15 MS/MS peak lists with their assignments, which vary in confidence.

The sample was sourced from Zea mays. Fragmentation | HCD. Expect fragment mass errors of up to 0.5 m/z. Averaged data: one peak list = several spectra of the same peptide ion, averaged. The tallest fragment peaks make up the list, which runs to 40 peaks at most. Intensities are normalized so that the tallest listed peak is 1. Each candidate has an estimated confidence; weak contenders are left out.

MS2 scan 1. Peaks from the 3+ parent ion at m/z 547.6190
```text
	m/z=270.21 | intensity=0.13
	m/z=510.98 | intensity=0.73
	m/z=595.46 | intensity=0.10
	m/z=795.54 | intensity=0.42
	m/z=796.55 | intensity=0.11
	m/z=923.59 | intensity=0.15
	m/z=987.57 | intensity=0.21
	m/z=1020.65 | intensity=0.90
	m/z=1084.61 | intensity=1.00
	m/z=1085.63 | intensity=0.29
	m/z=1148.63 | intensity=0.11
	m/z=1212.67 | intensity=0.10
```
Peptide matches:
1. TVDIGAPQLSM[+15.9949]HSIR	low, 60%
Fragment assignments: 270.21 -> y2-H2O+ | 987.57 -> y8+ | 1084.61 -> y9+ | 1085.63 -> y9+ M+1 | 1212.67 -> y11+

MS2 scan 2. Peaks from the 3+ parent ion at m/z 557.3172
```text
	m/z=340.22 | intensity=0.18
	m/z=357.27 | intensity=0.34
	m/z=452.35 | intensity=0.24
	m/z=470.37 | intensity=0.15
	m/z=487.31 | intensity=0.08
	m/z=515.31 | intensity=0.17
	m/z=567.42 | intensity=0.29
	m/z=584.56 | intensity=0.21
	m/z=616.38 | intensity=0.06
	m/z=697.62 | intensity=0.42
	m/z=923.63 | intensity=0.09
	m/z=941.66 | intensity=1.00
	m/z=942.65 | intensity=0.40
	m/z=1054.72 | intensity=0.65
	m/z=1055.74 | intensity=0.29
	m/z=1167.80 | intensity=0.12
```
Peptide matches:
1. TSAQDIIN[+0.9840]LKPLIDK	fairly high, 90%
PTMs: deamidation on N8; Theoretical neutral mass: 1668.9298 Da; Share of listed intensity explained: 77%; Bond coverage: 3 of 14
Fragment assignments: 357.27 -> y6++ or y3-H2O+ | 470.37 -> y4-H2O+ or b9-H2O++ | 567.42 -> y5-H2O+ | 584.56 -> y10++ | 616.38 -> b6+ | 923.63 -> y8-H2O+ | 941.66 -> y8+ | 942.65 -> y8+ M+1 | 1054.72 -> y9+ | 1055.74 -> y9+ M+1 | 1167.80 -> y10+

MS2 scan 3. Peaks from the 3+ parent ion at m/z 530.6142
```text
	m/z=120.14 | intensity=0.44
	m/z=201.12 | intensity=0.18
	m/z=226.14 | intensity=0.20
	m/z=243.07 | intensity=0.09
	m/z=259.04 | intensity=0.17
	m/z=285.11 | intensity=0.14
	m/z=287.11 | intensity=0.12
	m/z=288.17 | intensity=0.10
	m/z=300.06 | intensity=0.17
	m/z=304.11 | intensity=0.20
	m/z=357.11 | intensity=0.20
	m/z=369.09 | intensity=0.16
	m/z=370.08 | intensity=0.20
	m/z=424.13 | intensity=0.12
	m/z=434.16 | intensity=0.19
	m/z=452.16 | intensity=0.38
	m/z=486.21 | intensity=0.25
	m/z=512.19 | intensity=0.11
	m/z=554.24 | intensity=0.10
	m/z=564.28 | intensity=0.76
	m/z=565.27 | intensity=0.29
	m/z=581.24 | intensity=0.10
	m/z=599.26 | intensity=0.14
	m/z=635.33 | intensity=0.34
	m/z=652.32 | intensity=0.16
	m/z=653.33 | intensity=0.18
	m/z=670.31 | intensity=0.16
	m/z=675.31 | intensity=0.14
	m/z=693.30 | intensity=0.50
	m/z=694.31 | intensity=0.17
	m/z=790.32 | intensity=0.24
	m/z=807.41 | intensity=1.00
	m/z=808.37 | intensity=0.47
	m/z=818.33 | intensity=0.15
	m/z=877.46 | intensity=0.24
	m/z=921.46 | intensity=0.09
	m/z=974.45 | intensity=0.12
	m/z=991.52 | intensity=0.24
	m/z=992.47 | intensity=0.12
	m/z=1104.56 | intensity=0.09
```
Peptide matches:
1. SNGQVLAINEIFER	high, 99%
PTMs: none; Theoretical neutral mass: 1588.8209 Da; Share of listed intensity explained: 82%; Bond coverage: 9 of 13
Fragment assignments: 120.14 -> F immonium | 226.14 -> y3++ | 259.04 -> b3+ | 287.11 -> y2-NH3+ | 304.11 -> y2+ | 369.09 -> b4-H2O+ | 370.08 -> b4-NH3+ | 434.16 -> y3-NH3+ | 452.16 -> y7-H2O++ or y7-NH3++ | 486.21 -> b5+ | 564.28 -> y4+ | 565.27 -> y4+ M+1 | 581.24 -> b6-H2O+ | 599.26 -> b6+ | 635.33 -> b12-H2O++ | 652.32 -> b7-H2O+ | 653.33 -> b7-NH3+ | 670.31 -> b7+ | 675.31 -> y5-H2O+ | 693.30 -> y5+ | 694.31 -> y5+ M+1 | 790.32 -> y6-NH3+ | 807.41 -> y6+ | 808.37 -> y6+ M+1 | 974.45 -> y8-NH3+ | 991.52 -> y8+ | 992.47 -> y8+ M+1 | 1104.56 -> y9+

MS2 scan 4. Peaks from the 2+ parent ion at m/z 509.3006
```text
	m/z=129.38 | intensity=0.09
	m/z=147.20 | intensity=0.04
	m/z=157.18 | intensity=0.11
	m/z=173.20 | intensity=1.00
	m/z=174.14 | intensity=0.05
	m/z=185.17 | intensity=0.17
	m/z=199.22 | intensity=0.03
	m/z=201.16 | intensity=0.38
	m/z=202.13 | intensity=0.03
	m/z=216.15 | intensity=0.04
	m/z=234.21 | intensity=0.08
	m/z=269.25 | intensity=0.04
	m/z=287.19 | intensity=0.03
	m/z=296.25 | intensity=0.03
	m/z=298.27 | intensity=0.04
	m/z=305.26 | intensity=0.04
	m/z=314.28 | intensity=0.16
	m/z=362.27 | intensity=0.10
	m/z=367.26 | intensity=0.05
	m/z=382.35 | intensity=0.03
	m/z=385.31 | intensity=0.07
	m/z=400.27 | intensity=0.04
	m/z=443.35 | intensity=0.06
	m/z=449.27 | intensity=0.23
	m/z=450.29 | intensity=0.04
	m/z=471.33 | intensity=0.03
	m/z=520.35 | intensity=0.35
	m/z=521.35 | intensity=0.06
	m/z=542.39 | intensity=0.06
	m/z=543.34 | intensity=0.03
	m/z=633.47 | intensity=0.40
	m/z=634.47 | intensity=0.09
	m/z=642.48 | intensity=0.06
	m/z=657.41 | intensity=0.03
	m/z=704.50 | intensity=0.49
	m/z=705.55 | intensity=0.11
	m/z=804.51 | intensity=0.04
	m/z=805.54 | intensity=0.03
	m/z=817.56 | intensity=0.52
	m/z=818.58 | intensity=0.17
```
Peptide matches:
1. SILALASGASK	high, 99%
PTMs: none; Theoretical neutral mass: 1016.5866 Da; Share of listed intensity explained: 82%; Bond coverage: 9 of 10
Fragment assignments: 147.20 -> y1+ | 173.20 -> a2+ | 201.16 -> b2+ | 234.21 -> y2+ | 287.19 -> y3-H2O+ | 296.25 -> b3-H2O+ | 305.26 -> y3+ | 314.28 -> b3+ | 362.27 -> y4+ | 367.26 -> b4-H2O+ | 385.31 -> b4+ | 449.27 -> y5+ | 450.29 -> y5+ M+1 | 520.35 -> y6+ | 521.35 -> y6+ M+1 | 633.47 -> y7+ | 634.47 -> y7+ M+1 | 704.50 -> y8+ | 705.55 -> y8+ M+1 | 817.56 -> y9+ | 818.58 -> y9+ M+1

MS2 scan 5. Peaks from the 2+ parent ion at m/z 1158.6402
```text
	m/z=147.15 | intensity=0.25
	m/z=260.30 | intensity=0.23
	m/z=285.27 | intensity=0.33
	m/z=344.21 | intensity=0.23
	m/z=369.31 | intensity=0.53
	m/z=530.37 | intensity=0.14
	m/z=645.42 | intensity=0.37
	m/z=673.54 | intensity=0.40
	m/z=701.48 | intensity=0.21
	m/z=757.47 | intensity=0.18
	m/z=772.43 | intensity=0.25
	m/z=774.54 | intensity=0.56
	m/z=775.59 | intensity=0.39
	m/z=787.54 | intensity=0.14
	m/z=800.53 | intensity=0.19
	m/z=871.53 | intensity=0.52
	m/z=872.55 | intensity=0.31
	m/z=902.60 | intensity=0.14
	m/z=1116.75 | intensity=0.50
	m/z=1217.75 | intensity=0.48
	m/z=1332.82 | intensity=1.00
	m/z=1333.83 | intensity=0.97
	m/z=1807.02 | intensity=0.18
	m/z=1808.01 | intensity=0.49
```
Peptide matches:
1. VAILIDDMIDTAGTITSAAALLK	fairly high, 90%
PTMs: none; Theoretical neutral mass: 2315.2658 Da; Share of listed intensity explained: 68%; Bond coverage: 9 of 22
Fragment assignments: 147.15 -> y1+ | 260.30 -> y2+ | 369.31 -> a4+ | 673.54 -> y7+ | 757.47 -> y8-NH3+ | 774.54 -> y8+ | 871.53 -> b8+ | 872.55 -> b8+ M+1 | 1116.75 -> y12+ | 1217.75 -> y13+ | 1332.82 -> y14+ | 1333.83 -> y14+ M+1 | 1807.02 -> y18+

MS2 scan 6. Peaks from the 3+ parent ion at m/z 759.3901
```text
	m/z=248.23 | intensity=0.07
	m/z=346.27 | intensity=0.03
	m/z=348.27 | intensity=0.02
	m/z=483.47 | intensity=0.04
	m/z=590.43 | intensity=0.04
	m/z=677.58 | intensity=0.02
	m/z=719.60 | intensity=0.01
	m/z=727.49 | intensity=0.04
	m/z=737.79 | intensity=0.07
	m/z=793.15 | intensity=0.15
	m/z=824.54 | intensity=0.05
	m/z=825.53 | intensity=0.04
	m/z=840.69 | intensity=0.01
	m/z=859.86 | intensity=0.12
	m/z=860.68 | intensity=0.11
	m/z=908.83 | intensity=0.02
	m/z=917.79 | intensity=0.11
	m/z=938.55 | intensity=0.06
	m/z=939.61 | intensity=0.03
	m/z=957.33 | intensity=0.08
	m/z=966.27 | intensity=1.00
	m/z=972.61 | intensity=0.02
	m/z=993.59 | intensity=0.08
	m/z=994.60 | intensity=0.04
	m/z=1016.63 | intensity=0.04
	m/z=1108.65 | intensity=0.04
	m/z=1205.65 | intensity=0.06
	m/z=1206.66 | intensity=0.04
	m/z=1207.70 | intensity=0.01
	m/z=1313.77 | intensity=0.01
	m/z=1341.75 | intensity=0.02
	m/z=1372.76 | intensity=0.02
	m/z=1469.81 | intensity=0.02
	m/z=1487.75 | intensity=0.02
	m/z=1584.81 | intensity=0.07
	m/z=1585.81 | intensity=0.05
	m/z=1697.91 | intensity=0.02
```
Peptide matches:
1. VFVPDEDRLPGINSFQDISK	fairly high, 90%
PTMs: none; Theoretical neutral mass: 2275.1485 Da; Share of listed intensity explained: 64%; Bond coverage: 9 of 19
Fragment assignments: 346.27 -> b3+ | 590.43 -> y5+ | 677.58 -> y18+++ | 824.54 -> y7+ | 825.53 -> y7+ M+1 | 859.86 -> y15++ | 917.79 -> y16++ | 938.55 -> y8+ | 939.61 -> y8+ M+1 | 957.33 -> y17-H2O++ or b17-NH3++ | 966.27 -> y17++ | 1108.65 -> y10+ | 1205.65 -> y11+ | 1206.66 -> y11+ M+1

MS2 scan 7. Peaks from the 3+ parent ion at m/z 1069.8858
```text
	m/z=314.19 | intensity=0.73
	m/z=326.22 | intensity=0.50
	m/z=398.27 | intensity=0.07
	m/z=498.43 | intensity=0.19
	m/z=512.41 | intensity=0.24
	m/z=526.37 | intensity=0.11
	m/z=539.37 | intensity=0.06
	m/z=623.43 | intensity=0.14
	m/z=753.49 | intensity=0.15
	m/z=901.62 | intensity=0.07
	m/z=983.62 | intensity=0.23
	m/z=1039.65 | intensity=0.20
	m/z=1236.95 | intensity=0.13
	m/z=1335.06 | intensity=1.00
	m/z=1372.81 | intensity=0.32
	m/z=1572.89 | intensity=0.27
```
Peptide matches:
1. TPDIIPVESLNLDDIEAGIYMLHC[+57.0215]LPLR	fairly high, 90%
PTMs: carbamidomethylation on C24; Theoretical neutral mass: 3206.6356 Da; Share of listed intensity explained: 71%; Bond coverage: 8 of 27
Fragment assignments: 314.19 -> b3+ | 398.27 -> y6++ | 498.43 -> y4+ | 512.41 -> a5+ | 1039.65 -> y8+ | 1236.95 -> y21++ | 1335.06 -> y23++ | 1372.81 -> y11+ | 1572.89 -> y13+

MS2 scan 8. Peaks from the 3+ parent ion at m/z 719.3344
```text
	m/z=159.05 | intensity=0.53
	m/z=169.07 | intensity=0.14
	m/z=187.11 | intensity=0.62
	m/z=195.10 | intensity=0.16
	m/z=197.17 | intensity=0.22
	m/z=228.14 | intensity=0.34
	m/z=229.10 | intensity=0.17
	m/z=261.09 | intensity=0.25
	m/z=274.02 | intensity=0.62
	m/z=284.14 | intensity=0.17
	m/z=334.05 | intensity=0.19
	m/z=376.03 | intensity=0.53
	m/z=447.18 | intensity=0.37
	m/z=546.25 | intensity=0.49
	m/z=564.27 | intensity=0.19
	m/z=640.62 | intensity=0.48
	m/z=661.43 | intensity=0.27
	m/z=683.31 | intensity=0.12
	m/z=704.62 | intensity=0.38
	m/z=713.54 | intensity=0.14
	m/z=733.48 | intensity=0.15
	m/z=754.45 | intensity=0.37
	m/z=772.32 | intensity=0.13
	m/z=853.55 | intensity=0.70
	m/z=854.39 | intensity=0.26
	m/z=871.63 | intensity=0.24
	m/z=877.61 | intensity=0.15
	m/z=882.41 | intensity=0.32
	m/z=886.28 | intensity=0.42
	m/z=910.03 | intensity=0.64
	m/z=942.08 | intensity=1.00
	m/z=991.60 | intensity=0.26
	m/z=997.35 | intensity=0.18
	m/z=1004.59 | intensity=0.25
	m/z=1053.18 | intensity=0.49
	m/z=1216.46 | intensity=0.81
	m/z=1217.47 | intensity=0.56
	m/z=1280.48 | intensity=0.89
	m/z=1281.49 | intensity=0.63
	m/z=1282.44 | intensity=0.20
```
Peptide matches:
1. SSVLM[+15.9949]DVKPWDDETDM[+15.9949]KK	fairly high, 90%
PTMs: oxidation on M5 and oxidation on M16; Theoretical neutral mass: 2154.9813 Da; Share of listed intensity explained: 40%; Bond coverage: 7 of 17
Fragment assignments: 159.05 -> W immonium | 274.02 -> b3+ | 640.62 -> y10++ | 661.43 -> y16+++ | 704.62 -> y11++ | 713.54 -> p-H2O+++ | 754.45 -> y12++ | 882.41 -> y7+ | 942.08 -> y15++ | 991.60 -> y16++ | 997.35 -> y8+ | 1280.48 -> y10+ | 1281.49 -> y10+ M+1

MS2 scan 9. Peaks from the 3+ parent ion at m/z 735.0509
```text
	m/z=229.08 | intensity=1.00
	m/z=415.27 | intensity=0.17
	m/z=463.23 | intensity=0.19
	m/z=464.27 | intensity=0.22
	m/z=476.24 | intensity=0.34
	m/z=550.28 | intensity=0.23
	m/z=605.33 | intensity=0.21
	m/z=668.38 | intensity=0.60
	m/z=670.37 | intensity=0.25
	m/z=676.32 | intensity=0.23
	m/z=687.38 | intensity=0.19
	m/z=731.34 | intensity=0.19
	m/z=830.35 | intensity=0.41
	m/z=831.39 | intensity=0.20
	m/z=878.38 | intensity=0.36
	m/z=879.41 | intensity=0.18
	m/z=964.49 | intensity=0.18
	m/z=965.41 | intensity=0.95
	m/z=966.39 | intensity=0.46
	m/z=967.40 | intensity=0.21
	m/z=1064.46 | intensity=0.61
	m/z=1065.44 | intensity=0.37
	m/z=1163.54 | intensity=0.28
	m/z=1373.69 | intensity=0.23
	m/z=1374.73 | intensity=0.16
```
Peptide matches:
1. VEYVPELPLVVSDSAESIEK	fairly high, 90%
PTMs: none; Theoretical neutral mass: 2202.1307 Da; Share of listed intensity explained: 80%; Bond coverage: 11 of 19
Fragment assignments: 229.08 -> b2+ | 463.23 -> a4+ | 464.27 -> b8++ | 476.24 -> y4+ | 605.33 -> y5+ | 676.32 -> y6+ | 687.38 -> y13++ | 830.35 -> b7+ | 831.39 -> b7+ M+1 | 878.38 -> y8+ | 879.41 -> y8+ M+1 | 964.49 -> b18++ | 965.41 -> y9+ | 966.39 -> y9+ M+1 | 1064.46 -> y10+ | 1065.44 -> y10+ M+1 | 1163.54 -> y11+ | 1373.69 -> y13+ | 1374.73 -> y13+ M+1

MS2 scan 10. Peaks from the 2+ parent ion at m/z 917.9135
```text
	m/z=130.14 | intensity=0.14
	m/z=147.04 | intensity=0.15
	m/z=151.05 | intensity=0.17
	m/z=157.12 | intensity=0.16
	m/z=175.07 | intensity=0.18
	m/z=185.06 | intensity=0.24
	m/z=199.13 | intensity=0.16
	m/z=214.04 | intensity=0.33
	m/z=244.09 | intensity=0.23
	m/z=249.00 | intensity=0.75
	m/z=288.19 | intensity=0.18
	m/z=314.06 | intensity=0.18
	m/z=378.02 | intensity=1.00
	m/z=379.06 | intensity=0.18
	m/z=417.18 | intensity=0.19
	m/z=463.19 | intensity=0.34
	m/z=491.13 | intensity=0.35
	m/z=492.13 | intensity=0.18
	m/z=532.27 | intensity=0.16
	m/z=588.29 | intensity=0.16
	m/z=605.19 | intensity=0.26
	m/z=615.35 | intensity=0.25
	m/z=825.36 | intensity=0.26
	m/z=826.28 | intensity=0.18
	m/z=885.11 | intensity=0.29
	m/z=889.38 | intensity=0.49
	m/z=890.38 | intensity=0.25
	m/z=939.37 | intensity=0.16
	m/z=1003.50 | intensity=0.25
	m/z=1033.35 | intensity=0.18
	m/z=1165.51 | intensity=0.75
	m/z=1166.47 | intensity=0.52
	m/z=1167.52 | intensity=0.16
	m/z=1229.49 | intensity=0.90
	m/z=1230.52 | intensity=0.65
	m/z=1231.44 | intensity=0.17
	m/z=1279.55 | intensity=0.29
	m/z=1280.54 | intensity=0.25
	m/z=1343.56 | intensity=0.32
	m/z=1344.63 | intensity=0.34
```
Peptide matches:
1. TM[+15.9949]EIN[+0.9840]PENPIM[+15.9949]DELR	medium, 80%
2. TM[+15.9949]EINPEN[+0.9840]PIM[+15.9949]DELR	very low, 20%
The site of the modification is ambiguous.
Fragment assignments (top candidate): 157.12 -> y1-H2O+ | 175.07 -> y1+ | 249.00 -> b2+ | 288.19 -> y2+ | 378.02 -> b3+ | 379.06 -> b3+ M+1 | 417.18 -> y3+ | 463.19 -> a4+ | 491.13 -> b4+ | 532.27 -> y4+ | 588.29 -> b5-H2O+ | 615.35 -> y10++ | 889.38 -> y7+ | 890.38 -> y7+ M+1 | 1003.50 -> y8+ | 1229.49 -> y10+ | 1230.52 -> y10+ M+1 | 1344.63 -> y11+

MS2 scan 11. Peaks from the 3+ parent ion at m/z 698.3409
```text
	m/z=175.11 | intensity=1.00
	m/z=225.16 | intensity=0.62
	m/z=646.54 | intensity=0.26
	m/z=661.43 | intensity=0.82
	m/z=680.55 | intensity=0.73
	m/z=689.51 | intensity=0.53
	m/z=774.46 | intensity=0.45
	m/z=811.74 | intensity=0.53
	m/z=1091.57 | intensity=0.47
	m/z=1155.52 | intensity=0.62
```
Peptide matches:
1. SALISHFQNSSLM[+15.9949]NEDKR	low, 60%
Fragment assignments: 175.11 -> y1+ | 661.43 -> y5+ | 811.74 -> y13++

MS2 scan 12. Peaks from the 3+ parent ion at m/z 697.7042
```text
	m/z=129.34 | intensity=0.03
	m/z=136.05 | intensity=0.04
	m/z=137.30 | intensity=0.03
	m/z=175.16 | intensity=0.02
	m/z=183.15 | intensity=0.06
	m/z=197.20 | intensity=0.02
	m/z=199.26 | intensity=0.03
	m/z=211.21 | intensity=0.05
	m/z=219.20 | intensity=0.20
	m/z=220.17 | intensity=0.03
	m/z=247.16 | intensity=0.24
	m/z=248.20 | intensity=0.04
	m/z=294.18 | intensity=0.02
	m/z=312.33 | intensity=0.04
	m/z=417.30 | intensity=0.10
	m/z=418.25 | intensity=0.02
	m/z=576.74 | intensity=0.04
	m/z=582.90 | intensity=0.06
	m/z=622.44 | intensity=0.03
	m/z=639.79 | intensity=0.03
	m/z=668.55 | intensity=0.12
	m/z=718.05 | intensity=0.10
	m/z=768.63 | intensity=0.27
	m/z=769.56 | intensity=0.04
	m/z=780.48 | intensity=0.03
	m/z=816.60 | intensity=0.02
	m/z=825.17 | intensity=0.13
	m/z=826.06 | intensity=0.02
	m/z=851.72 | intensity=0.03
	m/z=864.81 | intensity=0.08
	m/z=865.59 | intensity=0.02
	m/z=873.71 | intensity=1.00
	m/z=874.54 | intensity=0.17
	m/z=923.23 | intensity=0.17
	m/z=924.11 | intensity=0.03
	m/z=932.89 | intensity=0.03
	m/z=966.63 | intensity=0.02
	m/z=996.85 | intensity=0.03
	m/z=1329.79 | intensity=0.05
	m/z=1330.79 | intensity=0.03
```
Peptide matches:
1. VFVPLTVGGGIRDFTDANGR	high, 99%
PTMs: none; Theoretical neutral mass: 2090.0909 Da; Share of listed intensity explained: 69%; Bond coverage: 9 of 19
Fragment assignments: 175.16 -> y1+ | 219.20 -> a2+ | 247.16 -> b2+ | 417.30 -> y4+ | 418.25 -> y4+ M+1 | 639.79 -> y12++ | 668.55 -> y13++ | 718.05 -> y14++ | 768.63 -> y15++ | 825.17 -> y16++ | 873.71 -> b17++ or y17++ | 923.23 -> y18++ | 996.85 -> y19++

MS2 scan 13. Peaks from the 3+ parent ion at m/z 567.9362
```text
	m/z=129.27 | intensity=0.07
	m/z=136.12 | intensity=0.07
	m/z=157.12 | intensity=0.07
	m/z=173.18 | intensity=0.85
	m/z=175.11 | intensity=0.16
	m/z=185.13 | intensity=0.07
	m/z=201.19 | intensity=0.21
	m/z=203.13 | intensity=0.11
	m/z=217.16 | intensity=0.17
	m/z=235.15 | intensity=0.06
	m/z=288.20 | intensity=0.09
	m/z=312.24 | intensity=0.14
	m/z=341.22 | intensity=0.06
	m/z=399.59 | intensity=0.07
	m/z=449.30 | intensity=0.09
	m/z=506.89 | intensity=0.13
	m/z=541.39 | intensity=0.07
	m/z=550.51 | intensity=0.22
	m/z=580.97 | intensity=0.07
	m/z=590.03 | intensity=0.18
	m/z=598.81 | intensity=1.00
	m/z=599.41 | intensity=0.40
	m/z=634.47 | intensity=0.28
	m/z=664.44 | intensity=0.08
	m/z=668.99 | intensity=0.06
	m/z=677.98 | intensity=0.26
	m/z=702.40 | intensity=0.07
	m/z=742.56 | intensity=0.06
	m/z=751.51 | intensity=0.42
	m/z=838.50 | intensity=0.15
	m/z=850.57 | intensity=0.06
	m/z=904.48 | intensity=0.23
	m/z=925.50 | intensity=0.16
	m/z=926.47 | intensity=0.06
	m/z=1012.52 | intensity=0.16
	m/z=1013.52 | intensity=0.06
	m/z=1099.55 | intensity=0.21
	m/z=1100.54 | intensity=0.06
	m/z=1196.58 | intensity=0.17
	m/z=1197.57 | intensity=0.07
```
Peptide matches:
1. SLFSAPSSSSSSQHHR	high, 99%
PTMs: none; Theoretical neutral mass: 1700.7867 Da; Share of listed intensity explained: 77%; Bond coverage: 12 of 15
Fragment assignments: 173.18 -> a2+ | 175.11 -> y1+ | 201.19 -> b2+ | 312.24 -> y2+ | 399.59 -> y11+++ | 449.30 -> y3+ | 506.89 -> y9++ | 541.39 -> y10-H2O++ | 550.51 -> y10++ | 590.03 -> y11-H2O++ | 598.81 -> y11++ | 634.47 -> y12++ | 664.44 -> y5+ | 668.99 -> y13-H2O++ | 677.98 -> y13++ | 742.56 -> y14-H2O++ | 751.51 -> y6+ or y14++ | 838.50 -> y7+ | 925.50 -> y8+ | 926.47 -> y8+ M+1 | 1012.52 -> y9+ | 1013.52 -> y9+ M+1 | 1099.55 -> y10+ | 1100.54 -> y10+ M+1 | 1196.58 -> y11+ | 1197.57 -> y11+ M+1

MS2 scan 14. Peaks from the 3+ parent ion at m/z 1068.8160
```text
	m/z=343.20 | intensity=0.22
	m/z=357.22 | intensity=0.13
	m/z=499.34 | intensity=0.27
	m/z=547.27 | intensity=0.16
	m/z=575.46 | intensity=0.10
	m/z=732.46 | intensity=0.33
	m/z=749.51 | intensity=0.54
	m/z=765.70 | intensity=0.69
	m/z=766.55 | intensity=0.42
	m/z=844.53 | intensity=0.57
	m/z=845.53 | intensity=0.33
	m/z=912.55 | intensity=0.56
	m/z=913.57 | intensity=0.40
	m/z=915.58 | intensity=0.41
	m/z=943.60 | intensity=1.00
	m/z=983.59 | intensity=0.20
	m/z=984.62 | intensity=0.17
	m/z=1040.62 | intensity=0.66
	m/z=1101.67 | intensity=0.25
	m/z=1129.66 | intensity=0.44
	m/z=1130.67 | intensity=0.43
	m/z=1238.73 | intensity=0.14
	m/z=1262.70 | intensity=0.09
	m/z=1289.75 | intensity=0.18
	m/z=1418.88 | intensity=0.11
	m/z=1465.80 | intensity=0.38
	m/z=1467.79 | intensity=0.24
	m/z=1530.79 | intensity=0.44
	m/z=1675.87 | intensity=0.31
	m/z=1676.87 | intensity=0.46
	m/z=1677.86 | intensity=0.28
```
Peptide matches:
1. RYPNAEIVWC[+57.0215]QEEPM[+15.9949]NMGAYSYINPR	low, 50%
2. RYPNAEIVWC[+57.0215]QEEPMNM[+15.9949]GAYSYINPR	low, 40%
The site of the modification is ambiguous.
Fragment assignments (top candidate): 357.22 -> b6-H2O++ | 499.34 -> y4+ | 732.46 -> y6-NH3+ | 749.51 -> y6+ | 765.70 -> y13++ | 844.53 -> b7+ | 845.53 -> b7+ M+1 | 912.55 -> y7+ | 913.57 -> y7+ M+1 | 915.58 -> a8+ | 943.60 -> b8+ | 983.59 -> y8+ | 1040.62 -> y9+ | 1101.67 -> a9+ | 1129.66 -> b9+ | 1289.75 -> b10+ | 1675.87 -> b13+

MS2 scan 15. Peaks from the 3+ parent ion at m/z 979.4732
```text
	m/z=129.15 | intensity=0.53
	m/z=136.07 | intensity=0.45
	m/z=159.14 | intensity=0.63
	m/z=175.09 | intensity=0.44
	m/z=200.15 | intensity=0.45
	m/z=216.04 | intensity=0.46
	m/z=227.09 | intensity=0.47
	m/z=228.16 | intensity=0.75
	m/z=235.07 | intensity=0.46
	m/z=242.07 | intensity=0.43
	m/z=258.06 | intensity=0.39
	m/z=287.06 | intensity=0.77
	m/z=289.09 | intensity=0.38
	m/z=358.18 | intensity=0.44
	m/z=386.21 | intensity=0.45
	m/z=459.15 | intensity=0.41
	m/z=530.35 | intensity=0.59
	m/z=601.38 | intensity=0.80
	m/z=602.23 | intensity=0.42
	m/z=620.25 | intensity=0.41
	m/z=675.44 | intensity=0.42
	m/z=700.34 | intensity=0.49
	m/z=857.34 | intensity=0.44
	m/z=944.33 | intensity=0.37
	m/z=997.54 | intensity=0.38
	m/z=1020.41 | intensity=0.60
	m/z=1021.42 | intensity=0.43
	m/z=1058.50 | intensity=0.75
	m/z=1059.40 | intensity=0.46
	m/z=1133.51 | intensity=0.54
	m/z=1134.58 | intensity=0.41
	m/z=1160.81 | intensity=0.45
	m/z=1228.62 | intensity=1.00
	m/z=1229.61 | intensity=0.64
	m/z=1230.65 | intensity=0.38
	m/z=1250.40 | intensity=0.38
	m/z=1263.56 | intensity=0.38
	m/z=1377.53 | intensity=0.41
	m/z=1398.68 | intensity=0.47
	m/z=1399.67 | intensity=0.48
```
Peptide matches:
1. SGAAVSM[+15.9949]PGMM[+15.9949]DTVLNLGLN[+0.9840]DEVAAGLAAK	very low, 35%
2. SGAAVSM[+15.9949]PGMM[+15.9949]DTVLN[+0.9840]LGLNDEVAAGLAAK	very low, 30%
3. SGAAVSM[+15.9949]PGM[+15.9949]MDTVLN[+0.9840]LGLNDEVAAGLAAK	very low, 25%
The site of the modification is ambiguous.
Taxon: Zea mays
Fragment assignments (top candidate): 200.15 -> y2-H2O+ | 216.04 -> b3+ | 287.06 -> b4+ | 289.09 -> y3+ | 386.21 -> b5+ | 459.15 -> y5+ | 530.35 -> y6+ | 601.38 -> y7+ | 602.23 -> y7+ M+1 | 620.25 -> b7+ | 700.34 -> y8+ | 944.33 -> y10+ | 1229.61 -> y13+ | 1230.65 -> y13+ M+1 | 1250.40 -> b13-H2O+